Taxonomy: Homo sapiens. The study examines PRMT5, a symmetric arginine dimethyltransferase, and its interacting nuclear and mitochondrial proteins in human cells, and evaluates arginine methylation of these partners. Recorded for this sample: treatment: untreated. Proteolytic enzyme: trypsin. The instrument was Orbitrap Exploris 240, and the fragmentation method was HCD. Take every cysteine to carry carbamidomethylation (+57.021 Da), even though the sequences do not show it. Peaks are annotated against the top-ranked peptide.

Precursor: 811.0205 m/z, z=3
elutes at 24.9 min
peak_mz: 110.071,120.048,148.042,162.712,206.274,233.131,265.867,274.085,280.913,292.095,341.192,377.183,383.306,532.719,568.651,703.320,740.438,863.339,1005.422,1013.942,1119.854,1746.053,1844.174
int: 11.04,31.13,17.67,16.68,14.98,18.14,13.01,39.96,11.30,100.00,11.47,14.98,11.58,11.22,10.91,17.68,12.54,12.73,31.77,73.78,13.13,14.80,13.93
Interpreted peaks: 341.192 [y3], 703.320 [y6], 863.339 [y7], 1013.942 [y19++], 292.095 [b3], 1005.422 [y19-NH3++], 274.085 [b3-H2O], 110.071 [Imm-H]
Possible sequences: {"GSM(+15.99)IPNGESVHDSGAICTCTHGK": 0.60, "another sequence or form": 0.40}
Precursor neutral mass: 2430.040 Da